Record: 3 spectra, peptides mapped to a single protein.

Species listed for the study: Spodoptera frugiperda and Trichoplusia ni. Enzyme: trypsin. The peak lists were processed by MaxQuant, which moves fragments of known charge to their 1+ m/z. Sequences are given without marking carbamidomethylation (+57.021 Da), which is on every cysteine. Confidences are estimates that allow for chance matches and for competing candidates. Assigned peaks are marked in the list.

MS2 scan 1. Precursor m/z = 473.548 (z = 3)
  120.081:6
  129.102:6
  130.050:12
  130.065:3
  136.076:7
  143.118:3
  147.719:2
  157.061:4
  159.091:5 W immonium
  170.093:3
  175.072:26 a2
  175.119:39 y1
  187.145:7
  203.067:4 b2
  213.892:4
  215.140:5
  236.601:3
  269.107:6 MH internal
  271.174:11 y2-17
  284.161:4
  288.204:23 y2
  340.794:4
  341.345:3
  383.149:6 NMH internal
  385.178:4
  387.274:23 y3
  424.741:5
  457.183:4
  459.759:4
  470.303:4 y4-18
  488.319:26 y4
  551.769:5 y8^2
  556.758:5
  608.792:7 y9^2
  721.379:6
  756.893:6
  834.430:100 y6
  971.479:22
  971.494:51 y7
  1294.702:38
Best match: DSNMHWCTVLR (confidence 99%)

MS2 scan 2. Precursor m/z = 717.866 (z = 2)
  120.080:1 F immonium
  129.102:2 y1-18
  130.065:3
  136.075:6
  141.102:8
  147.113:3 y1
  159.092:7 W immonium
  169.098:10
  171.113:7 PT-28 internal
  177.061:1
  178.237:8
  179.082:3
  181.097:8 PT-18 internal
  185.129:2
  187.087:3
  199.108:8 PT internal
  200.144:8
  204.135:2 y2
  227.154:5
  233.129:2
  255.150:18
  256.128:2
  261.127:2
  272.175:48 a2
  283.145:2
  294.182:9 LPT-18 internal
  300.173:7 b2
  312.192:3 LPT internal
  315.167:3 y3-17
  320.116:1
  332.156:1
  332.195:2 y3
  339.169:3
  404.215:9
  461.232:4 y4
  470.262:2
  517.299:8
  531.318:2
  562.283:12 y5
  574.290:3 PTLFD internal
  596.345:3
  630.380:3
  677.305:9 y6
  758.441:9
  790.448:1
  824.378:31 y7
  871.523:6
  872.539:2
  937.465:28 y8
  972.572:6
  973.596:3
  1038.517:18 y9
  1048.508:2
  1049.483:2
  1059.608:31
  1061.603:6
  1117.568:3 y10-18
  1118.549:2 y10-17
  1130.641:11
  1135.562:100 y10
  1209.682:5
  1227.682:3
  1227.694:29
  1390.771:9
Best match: WLPTLFDTEQGK (confidence 99%)

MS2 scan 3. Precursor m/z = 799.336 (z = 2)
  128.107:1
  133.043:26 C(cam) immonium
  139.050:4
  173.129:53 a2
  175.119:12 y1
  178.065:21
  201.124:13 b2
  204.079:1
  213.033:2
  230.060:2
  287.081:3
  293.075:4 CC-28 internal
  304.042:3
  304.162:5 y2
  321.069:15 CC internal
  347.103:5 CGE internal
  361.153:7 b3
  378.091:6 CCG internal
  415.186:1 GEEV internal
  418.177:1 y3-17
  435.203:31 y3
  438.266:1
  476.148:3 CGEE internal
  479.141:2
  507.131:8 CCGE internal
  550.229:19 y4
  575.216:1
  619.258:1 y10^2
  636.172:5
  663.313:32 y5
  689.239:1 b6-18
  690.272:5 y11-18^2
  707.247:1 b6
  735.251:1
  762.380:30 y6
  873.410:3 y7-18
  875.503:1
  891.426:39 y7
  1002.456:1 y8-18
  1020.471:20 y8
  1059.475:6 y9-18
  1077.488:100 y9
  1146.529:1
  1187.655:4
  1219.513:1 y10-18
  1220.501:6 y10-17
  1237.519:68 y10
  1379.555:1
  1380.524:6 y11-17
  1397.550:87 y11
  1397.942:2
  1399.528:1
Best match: TVCCGEEVLDMER (confidence 99%)

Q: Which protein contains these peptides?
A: Uncharacterized protein C05D11.1-like (LOC113501061, A0A7E5WAX2, Trichoplusia ni).

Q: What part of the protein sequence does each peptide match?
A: TVCCGEEVLDMER (366-378), DSNMHWCTVLR (698-708), WLPTLFDTEQGK (956-967).

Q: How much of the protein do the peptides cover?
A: 36 out of 1004 residues (4%).